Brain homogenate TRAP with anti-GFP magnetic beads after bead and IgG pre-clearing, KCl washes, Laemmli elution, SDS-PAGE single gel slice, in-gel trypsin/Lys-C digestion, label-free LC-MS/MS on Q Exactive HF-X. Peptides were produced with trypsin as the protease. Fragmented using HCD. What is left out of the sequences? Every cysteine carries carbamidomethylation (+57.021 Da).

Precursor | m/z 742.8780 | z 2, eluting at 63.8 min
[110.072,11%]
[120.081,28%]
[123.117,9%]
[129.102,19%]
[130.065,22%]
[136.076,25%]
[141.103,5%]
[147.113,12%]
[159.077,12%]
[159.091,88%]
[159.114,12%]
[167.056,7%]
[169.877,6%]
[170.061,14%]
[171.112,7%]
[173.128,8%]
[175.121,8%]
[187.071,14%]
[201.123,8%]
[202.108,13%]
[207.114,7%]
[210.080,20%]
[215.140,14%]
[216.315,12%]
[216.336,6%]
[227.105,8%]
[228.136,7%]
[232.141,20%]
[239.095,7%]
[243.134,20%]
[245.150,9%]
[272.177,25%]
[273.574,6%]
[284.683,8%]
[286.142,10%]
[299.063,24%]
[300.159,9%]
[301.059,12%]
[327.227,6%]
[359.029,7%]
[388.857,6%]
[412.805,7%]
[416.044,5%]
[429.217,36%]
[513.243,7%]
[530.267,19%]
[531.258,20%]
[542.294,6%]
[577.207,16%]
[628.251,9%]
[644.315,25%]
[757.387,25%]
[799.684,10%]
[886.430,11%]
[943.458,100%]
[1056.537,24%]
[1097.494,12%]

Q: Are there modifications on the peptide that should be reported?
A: No, none to report.

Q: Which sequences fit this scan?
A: LEWIGEINPSNGR
Match probability: 99%

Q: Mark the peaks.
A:
y1: 175.12
y2: 232.14
y5: 530.27
y6: 644.32
y7: 757.39
y8: 886.43
y9: 943.46
y10: 1056.54
b2: 243.13
b3: 429.22
b4: 542.29
y5-NH3: 513.24
a2: 215.14
GE-CO internal: 159.08
IG internal: 171.11
GE internal: 187.07
IN internal: 228.14
Imm-W: 159.09